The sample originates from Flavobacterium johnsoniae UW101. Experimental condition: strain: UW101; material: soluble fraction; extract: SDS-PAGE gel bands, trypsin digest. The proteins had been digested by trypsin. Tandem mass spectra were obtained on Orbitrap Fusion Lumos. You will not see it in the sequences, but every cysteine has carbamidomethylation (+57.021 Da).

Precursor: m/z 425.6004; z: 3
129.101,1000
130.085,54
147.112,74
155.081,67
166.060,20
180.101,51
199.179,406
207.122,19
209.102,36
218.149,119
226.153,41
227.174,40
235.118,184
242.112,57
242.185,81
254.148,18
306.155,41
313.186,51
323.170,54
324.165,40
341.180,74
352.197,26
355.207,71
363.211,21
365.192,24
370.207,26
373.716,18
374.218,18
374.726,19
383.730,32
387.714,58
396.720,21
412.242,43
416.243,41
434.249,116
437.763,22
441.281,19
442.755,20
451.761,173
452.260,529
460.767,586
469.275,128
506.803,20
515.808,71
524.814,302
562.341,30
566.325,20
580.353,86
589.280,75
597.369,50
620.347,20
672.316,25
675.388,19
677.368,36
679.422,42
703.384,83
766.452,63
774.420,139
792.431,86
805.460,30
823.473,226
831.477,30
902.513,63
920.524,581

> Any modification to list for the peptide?
Negative.

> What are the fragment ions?
147.112 (y1) | 218.149 (y2) | 355.207 (y3) | 452.260 (y4) | 580.353 (y5) | 679.422 (y6) | 766.452 (y7) | 383.730 (y7^2) | 823.473 (y8) | 412.242 (y8^2) | 920.524 (y9) | 460.767 (y9^2) | 524.814 (y10^2) | 227.174 (b2) | 129.101 (y1-H2O) | 130.085 (y1-NH3) | 434.249 (y4-H2O) | 374.726 (y7-H2O^2) | 805.460 (y8-H2O) | 902.513 (y9-H2O) | 451.761 (y9-H2O^2) | 515.808 (y10-H2O^2) | 199.179 (a2) | 155.081 (int(PG)) | 207.122 (int(PH-CO)) | 209.102 (int(HA)) | 226.153 (int(KP)) | 235.118 (int(PH)) | 242.112 (int(PGS)) | 242.185 (int(IK)) | 306.155 (int(PHA)) | 341.180 (int(PGSV)) | 363.211 (int(KPH)) | 370.207 (int(KPGS)) | 469.275 (int(PGSVK)) | 566.325 (int(PGSVKP))

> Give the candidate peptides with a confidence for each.
IIKPGSVKPHAK, high

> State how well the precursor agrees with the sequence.
The computed m/z is 425.6030; the error is therefore -6.0 ppm.

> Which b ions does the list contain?
b2.

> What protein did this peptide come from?
Elongation factor Tu (tuf, A5FIJ9), residues 294 to 305.

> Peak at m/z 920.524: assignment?
The peak at m/z 920.524 is assigned to y9, which represents the last 9 residues (PGSVKPHAK), charge 1+.